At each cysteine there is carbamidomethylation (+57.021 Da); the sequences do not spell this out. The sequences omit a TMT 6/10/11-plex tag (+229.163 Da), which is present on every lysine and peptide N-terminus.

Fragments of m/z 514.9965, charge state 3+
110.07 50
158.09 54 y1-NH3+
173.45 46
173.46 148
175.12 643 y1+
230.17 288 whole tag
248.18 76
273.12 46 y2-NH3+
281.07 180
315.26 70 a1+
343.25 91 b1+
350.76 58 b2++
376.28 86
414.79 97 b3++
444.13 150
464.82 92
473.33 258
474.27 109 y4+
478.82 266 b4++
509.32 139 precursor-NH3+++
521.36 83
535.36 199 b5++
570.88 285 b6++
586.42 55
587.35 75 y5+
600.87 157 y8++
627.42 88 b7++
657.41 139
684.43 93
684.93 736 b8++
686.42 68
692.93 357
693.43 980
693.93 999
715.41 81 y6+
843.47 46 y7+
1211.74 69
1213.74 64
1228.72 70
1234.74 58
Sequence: IKQQIALDR (0.99)
Formula: C63[13C]8H125N17[15N]2O18
Calculated monoisotopic mass: 1541.9659 Da
Precursor error: +1.1 ppm
Share of listed intensity explained: 46%
Backbone bonds with an ion: 8 of 8
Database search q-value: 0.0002
Organism: Homo sapiens
Neutral mass: 1541.968 Da
Stretches of unproven order: none

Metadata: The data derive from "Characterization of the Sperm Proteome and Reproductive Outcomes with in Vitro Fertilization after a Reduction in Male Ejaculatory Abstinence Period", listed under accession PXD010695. Sample source (organism): Homo sapiens. Experimental condition: material: sperm from semen; clinical group: normal. The peptides result from digestion with trypsin. Acquisition details: instrument Orbitrap Fusion, fragmentation HCD.